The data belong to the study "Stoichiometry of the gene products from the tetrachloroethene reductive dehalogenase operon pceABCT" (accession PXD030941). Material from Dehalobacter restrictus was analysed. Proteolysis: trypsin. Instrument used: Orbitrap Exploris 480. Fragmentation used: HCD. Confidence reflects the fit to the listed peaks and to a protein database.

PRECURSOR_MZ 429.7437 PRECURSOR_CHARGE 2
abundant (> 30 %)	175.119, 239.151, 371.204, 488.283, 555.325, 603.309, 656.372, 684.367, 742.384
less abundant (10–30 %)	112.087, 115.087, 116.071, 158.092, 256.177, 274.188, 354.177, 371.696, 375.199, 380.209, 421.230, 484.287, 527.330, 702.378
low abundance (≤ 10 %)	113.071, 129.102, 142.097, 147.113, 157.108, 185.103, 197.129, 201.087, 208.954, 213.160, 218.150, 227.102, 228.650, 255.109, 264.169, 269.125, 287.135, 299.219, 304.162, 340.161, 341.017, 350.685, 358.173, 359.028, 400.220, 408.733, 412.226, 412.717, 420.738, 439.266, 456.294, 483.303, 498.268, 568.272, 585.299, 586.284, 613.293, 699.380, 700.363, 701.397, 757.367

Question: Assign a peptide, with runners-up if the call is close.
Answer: {"VRDIAER": "99%"}

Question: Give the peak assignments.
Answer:
y1	175.119
y5	603.309
b6	684.367
b5	555.325
y4	488.283
y6-NH3	742.384
b2-NH3	239.151
a6	656.372
b3	371.204
y1-NH3	158.092
p-NH3^2+	421.230
y3	375.199
R-NH3 immonium	112.087
b4	484.287
b3-NH3	354.177
a5	527.330
y6^2+	380.209
b2	256.177
y6-NH3^2+	371.696
y2-NH3	287.135
p-H2O^2+	420.738
y3-NH3	358.173
y5-H2O	585.299
y5-NH3	586.284
a4	456.294
y2	304.162
internal-AE	201.087
y1-H2O	157.108

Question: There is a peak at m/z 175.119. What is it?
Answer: m/z 175.119 represents y1, namely the last residue (R), charge 1+.